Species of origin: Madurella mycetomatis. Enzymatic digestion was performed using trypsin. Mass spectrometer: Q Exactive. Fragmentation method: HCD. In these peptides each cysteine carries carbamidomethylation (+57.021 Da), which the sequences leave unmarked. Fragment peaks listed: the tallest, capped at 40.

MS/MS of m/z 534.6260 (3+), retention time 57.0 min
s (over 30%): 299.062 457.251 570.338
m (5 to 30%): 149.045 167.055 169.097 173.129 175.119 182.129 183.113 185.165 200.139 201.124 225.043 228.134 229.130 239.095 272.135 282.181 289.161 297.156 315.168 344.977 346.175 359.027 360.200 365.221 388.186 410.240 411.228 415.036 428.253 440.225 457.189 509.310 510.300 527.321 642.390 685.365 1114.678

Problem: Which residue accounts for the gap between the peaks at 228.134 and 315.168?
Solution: A difference of 87.034 is observed; it matches serine (S), residue mass 87.032.

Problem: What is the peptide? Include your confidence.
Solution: QVSLVINYDLPANR
Estimated probability: 99%
Other candidates: nothing close

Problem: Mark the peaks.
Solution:
y4 457.251
y5 570.338
y4-NH3 440.225
y6 685.365
int(SL) 201.124
y1 175.119
y4++ 229.130
b2 228.134
b4-H2O 410.240
b3-H2O 297.156
int(SL-CO) 173.129
y3 360.200
b5 527.321
int(SL-H2O) 183.113
int(LPA) 282.181
b4-NH3 411.228
b5-NH3 510.300
y2-NH3 272.135
int(PA) 169.097
b5-H2O 509.310
b4 428.253
a2 200.139
b3 315.168
y2 289.161